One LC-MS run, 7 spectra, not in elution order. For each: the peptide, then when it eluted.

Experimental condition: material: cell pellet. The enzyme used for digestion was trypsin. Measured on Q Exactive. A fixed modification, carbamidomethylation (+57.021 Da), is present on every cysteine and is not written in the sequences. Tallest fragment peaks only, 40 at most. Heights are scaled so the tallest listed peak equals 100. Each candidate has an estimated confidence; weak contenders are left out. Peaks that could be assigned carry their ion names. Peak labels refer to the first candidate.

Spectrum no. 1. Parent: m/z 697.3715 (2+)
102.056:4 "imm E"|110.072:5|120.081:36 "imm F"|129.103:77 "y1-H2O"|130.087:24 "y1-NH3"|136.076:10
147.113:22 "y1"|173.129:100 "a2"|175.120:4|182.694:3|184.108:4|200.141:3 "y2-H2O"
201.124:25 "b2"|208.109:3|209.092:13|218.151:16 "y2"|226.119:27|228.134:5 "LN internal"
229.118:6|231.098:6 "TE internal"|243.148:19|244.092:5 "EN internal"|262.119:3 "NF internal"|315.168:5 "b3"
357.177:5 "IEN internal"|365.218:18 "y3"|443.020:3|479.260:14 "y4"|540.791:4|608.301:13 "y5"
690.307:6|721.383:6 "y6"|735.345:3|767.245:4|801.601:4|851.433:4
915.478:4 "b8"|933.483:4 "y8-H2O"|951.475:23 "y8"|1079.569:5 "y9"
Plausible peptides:
#1 SLNKTEIENFAK [99%]
RT (min): 36.2

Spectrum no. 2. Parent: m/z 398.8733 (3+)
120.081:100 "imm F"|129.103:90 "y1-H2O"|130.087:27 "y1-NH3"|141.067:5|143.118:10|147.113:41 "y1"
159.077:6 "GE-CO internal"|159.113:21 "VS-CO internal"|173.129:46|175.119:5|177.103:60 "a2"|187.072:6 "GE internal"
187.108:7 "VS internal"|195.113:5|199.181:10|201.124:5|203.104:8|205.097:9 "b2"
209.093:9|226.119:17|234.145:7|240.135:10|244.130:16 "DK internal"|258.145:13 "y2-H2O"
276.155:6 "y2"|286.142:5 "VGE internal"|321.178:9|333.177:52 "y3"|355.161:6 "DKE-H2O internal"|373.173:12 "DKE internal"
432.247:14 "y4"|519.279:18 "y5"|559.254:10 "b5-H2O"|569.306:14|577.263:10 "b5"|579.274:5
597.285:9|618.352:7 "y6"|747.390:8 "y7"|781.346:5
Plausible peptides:
#1 GFDKEVSVGEK [99%]
RT (min): 26.9

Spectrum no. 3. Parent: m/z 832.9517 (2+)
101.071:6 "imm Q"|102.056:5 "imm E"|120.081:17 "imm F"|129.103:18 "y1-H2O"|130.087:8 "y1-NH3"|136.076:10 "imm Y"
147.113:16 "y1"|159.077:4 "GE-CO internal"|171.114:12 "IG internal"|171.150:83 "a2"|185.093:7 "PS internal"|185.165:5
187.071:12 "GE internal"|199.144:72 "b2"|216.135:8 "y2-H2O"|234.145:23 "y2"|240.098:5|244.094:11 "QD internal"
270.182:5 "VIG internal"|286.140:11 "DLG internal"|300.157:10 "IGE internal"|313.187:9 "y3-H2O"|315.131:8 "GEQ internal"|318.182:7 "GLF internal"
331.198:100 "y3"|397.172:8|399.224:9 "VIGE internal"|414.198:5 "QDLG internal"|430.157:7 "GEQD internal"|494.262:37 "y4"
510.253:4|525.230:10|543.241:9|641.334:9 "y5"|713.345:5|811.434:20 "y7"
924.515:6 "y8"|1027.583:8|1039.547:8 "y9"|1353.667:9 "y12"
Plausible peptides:
#1 VVIGEQDLGLFYPSK [99%]
RT (min): 65.4

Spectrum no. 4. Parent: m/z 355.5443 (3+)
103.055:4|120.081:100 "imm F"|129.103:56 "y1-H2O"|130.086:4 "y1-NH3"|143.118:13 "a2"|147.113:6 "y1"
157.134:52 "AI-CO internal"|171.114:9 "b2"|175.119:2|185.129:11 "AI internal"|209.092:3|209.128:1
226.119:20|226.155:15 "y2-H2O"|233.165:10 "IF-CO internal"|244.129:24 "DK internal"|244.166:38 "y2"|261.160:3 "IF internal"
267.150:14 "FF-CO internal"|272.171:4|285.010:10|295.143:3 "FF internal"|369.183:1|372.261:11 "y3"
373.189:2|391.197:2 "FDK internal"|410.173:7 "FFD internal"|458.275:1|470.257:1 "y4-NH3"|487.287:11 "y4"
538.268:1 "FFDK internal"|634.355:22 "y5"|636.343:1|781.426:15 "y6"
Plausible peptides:
#1 VAIFFDKPK [99%]
RT (min): 40.5

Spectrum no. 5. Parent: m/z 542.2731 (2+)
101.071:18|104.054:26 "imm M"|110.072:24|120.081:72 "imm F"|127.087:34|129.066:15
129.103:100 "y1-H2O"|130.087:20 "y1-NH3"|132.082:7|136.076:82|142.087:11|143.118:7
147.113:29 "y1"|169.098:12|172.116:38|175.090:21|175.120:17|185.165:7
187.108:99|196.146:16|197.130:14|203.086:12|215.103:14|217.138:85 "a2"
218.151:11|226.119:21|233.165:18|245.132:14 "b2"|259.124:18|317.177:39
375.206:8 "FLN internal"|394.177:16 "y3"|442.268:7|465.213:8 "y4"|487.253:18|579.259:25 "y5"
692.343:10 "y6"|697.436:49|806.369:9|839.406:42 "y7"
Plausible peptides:
#1 MIFLNACSK [99%]
RT (min): 46.0

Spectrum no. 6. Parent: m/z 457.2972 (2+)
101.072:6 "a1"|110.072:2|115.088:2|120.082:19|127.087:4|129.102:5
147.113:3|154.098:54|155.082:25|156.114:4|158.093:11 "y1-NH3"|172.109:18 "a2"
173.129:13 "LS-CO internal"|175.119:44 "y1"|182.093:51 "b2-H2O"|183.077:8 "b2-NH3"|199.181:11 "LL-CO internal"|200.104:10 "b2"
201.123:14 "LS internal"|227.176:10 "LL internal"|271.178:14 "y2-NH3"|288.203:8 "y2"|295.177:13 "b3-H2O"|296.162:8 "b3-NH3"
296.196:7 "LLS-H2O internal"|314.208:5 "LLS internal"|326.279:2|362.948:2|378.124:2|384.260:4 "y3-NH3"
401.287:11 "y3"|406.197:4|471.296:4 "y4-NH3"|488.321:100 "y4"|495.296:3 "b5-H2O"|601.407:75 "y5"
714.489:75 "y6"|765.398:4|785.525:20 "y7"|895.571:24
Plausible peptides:
#1 QALLSLLR [99%]
RT (min): 57.1

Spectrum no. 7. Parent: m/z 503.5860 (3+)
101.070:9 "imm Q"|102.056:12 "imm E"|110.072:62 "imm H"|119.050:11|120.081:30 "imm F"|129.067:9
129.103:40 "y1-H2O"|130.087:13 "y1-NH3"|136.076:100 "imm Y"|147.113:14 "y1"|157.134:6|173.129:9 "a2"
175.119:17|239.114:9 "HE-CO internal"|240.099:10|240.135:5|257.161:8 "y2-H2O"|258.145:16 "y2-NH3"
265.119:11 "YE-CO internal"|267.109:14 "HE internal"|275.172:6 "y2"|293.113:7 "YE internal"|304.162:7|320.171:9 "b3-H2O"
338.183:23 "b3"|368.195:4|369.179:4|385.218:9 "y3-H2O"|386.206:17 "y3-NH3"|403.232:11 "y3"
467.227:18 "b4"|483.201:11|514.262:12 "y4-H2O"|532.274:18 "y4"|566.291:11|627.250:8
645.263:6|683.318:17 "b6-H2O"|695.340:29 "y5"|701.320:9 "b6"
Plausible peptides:
#1 SLHEFSLYEQQK [99%]
RT (min): 40.3